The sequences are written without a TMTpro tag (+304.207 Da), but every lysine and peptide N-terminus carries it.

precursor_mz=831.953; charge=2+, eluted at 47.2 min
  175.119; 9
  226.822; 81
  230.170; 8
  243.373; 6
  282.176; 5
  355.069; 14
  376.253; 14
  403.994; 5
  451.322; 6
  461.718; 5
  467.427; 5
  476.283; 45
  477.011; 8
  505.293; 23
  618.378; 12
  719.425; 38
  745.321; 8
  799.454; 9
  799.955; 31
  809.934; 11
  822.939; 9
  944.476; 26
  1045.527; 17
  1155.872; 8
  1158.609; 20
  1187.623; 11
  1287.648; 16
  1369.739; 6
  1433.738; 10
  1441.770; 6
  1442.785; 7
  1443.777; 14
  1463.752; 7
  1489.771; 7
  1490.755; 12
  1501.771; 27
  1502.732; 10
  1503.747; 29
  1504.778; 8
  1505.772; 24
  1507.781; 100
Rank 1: AEITPANADTVTR [near certain, 99%]
Mods: only the fixed ones | Explained intensity: 34% | Bond coverage: 6 of 12 | Measured neutral mass: 1661.891 Da
Fragment assignments: 175.119: y1 | 376.253: b1 | 476.283: y4 | 505.293: b2 | 618.378: b3 | 719.425: b4 | 822.939: prec-H2O^2 | 944.476: y9 | 1045.527: y10 | 1158.609: y11 | 1187.623: b9 | 1287.648: y12 | 1369.739: b11-H2O

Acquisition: Digest: trypsin. For these measurements the instrument was Orbitrap Fusion Lumos.